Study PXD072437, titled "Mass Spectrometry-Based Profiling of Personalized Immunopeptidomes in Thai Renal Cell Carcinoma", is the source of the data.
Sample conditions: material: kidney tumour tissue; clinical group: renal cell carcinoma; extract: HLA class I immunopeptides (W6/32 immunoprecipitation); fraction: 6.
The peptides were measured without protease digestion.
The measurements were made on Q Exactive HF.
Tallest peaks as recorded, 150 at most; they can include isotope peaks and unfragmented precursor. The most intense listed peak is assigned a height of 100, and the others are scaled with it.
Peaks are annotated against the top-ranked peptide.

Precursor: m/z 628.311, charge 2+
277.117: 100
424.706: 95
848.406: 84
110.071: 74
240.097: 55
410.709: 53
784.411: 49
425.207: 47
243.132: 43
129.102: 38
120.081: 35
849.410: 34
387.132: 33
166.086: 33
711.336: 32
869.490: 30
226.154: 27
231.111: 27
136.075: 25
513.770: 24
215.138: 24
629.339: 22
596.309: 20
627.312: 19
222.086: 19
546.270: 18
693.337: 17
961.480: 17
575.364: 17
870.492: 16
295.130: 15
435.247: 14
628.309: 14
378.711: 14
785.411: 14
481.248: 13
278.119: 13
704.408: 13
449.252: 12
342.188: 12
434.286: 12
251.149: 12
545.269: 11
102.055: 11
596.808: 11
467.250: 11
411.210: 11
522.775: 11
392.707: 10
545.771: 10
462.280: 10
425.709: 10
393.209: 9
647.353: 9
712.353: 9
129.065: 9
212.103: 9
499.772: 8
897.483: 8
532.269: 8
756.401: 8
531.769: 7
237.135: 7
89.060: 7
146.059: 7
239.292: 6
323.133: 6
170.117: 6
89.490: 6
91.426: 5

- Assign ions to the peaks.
  166.086 y1+ +F, 295.130 y2+ +E, 545.269 y4+ +HI, 869.490 y7+ +PKV, 435.247 y7++, 240.097 b2+ +(pyro)-QQ, 387.132 b3+ +M(ox), 848.406 b7+, 424.706 b7++, 961.480 b8+ +I, 481.248 b8++, 277.117 y2-H2O+, 222.086 b2-H2O+, 323.133 b3-CH4SO+, 647.353 b6-CH4SO+, 693.337 b6-H2O+, 784.411 b7-CH4SO+, 212.103 a2+, 596.309 precursor-CH4SO++, 628.309 precursor++, 215.138 IE-CO internal, 226.154 PK internal, 237.135 VH internal, 243.132 IE internal, 251.149 HI internal, 462.280 PKVH internal, 575.364 PKVHI internal, 704.408 PKVHIE internal, 102.055 immonium E, 110.071 immonium H, 120.081 immonium F, 278.119 y2-H2O+ isotope, 425.207 b7++ isotope, 425.709 b7++ 2nd isotope, 596.808 precursor-CH4SO++ isotope, 785.411 b7-CH4SO+ isotope, 849.410 b7+ isotope, 870.492 y7+ isotope

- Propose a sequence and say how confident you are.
  - (pyro)-QQM(ox)PKVHIEF	very strong

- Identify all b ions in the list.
  b2, b3, b7 and b8.